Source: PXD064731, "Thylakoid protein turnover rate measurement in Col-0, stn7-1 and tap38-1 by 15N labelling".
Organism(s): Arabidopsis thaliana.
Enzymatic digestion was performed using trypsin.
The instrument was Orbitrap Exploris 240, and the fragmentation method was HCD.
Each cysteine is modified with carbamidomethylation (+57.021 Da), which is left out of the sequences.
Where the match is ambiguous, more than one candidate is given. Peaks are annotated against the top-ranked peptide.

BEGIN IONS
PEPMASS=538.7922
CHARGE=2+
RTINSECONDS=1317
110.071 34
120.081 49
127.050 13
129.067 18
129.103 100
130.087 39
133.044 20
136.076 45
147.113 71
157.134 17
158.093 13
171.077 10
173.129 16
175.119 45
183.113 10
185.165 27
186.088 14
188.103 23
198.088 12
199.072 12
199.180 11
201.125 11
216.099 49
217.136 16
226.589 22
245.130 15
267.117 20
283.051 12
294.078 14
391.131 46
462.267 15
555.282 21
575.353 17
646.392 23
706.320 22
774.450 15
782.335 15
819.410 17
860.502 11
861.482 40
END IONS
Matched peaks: {"y1 +R": 175.119, "y4 +SSL": 462.267, "y5 +L": 575.353, "y6 +A": 646.392, "y7 +Q": 774.450, "y8 +S": 861.482, "b2 +NT": 216.099, "y1-17": 158.093, "b2-18": 198.088, "b2-17": 199.072, "a2": 188.103}
Proposed peptides:
#1 NTSQALSSLR - 0.99
Mods: none; Chemical formula: C43H77N15O17; Theoretical neutral mass: 1075.5622 Da; Precursor mass error: +7.1 ppm; Bonds covered: 6 of 9; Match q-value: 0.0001; Order not fixed by the main ion series: N1-T2, S7-L9